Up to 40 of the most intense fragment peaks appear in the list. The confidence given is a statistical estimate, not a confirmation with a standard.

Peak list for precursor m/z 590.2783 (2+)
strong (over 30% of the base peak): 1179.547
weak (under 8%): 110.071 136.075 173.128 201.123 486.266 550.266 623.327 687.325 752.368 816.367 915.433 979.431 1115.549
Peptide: SLYEHVERM[+15.9949] (confidence 0.99)
Chemical formula: C50H78N14O17S
Calculated mass: 1178.5390 Da
Share of listed intensity explained: 97%
Bonds covered: 4 of 8
Organism: Homo sapiens
Order not fixed by the main ion series: S1-L2, V6-M9
Peak annotations:
550.27 → y4
687.33 → y5
816.37 → y6
979.43 → y7
201.12 → b2
486.27 → y4-CH4SO
623.33 → y5-CH4SO
752.37 → y6-CH4SO
915.43 → y7-CH4SO
173.13 → a2
1179.55 → precursor
110.07 → imm. H
136.08 → imm. Y

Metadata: The sample was taken from Homo sapiens. Sample details: run type: fraction series; strain: SK-N-MC expressing HLA-A*02:01; material: cells; health: Ewing sarcoma; treatment: untreated; extract: HLA class I peptides (bb7.2 immunoprecipitation); fraction: 7. A protease was not used on the sample before the peptides were measured. Instrument of acquisition: Orbitrap Fusion.